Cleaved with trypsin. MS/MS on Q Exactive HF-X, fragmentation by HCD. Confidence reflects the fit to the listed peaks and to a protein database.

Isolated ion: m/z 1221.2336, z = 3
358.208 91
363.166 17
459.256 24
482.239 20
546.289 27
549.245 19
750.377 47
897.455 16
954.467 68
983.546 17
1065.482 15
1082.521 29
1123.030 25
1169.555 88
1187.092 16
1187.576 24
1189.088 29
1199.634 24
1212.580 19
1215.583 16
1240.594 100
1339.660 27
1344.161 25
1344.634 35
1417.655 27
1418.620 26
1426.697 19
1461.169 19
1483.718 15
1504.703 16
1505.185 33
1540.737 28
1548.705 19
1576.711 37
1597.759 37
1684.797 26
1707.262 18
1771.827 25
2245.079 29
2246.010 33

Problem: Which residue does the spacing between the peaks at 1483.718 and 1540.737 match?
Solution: Gap of 57.019 observed, consistent with residue mass 57.021 for glycine (G).

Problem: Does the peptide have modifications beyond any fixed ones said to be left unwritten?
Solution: No, none to report.

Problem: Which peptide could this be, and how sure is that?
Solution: TFGGFGSSSFGEQKPAGTFSSGGGSVASQGFGFSTPNK 0.99

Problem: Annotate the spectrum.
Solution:
358.208 → y3
363.166 → b4
459.256 → y4
546.289 → y5
549.245 → b6-H2O
750.377 → y7
897.455 → y8
954.467 → y9
1082.521 → y10
1123.030 → y24^2
1169.555 → y11
1240.594 → y12
1339.660 → y13
1426.697 → y14
1483.718 → y15
1504.703 → y31^2
1540.737 → y16
1576.711 → y33^2
1597.759 → y17
1684.797 → y18
1771.827 → y19

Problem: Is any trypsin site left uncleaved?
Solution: Missed cleavages: none.

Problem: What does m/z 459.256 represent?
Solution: m/z 459.256 is y4: the last 4 residues (TPNK), charge 1+.